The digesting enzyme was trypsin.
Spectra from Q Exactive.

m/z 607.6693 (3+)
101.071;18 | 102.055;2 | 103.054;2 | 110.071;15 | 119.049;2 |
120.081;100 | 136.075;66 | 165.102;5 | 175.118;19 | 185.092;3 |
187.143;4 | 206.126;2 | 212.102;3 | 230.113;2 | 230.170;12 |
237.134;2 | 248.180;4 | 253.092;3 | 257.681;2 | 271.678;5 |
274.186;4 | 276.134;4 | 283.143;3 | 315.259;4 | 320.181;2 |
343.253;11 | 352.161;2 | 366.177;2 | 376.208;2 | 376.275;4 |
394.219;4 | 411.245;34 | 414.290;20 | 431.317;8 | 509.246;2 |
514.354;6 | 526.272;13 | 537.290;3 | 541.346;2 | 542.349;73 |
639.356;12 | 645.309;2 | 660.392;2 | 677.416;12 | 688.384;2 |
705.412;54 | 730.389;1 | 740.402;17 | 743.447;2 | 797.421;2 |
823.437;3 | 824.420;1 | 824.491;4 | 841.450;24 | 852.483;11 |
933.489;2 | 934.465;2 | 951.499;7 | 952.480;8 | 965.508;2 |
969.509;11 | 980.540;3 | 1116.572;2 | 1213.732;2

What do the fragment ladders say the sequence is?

With m/z 607.6693 and charge 3+, the precursor has a neutral mass of 1819.986 Da.

y ladder, starting at 19.018 for water plus a proton, read from the C-terminus:
y1 175.118: +156.100 = R
y2 274.186: +99.068 = V
y3 411.245: +137.059 = H
y4 526.272: +115.027 = D
y5 639.356: +113.084 = L/I
y6 740.402: +101.046 = T
y7 841.450: +101.048 = T
y8 969.509: +128.059 = Q
y9 1116.572: +147.063 = F
Delta (MH+ - last y): 704.42 = a gap, left open

From the N-terminus, the b series, with one proton (1.007) as its origin:
b1 343.253: +342.246 = L/I with the terminal +229.16
b2 414.290: +71.037 = A
b3 542.349: +128.059 = Q
b4 705.412: +163.063 = Y
b5 852.483: +147.071 = F
b6 980.540: +128.057 = Q

The match is the peptide [+229.1629]-IAQYFQTTIDHVR. Its calculated mass is 1819.978 Da. These steps cannot tell L from I.

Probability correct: 99%
Fragment matches:
* 101.071 = imm(Q)
* 110.071 = imm(H)
* 120.081 = imm(F)
* 136.075 = imm(Y)
* 175.118 = y1
* 206.126 = y3++
* 212.102 = int. QT-H2O
* 230.113 = int. QT
* 230.170 = intact tag
* 237.134 = int. HV
* 253.092 = int. DH
* 274.186 = y2
* 276.134 = int. FQ
* 315.259 = a1
* 320.181 = y5++
* 343.253 = b1
* 352.161 = int. DHV
* 366.177 = int. IDH
* 394.219 = y3-NH3
* 411.245 = y3
* 414.290 = b2
* 509.246 = y4-NH3
* 514.354 = a3
* 526.272 = y4
* 542.349 = b3
* 639.356 = y5
* 677.416 = a4
* 688.384 = b4-NH3
* 705.412 = b4
* 740.402 = y6
* 823.437 = y7-H2O
* 824.420 = y7-NH3
* 841.450 = y7
* 852.483 = b5
* 951.499 = y8-H2O
* 952.480 = y8-NH3
* 969.509 = y8
* 980.540 = b6
* 1116.572 = y9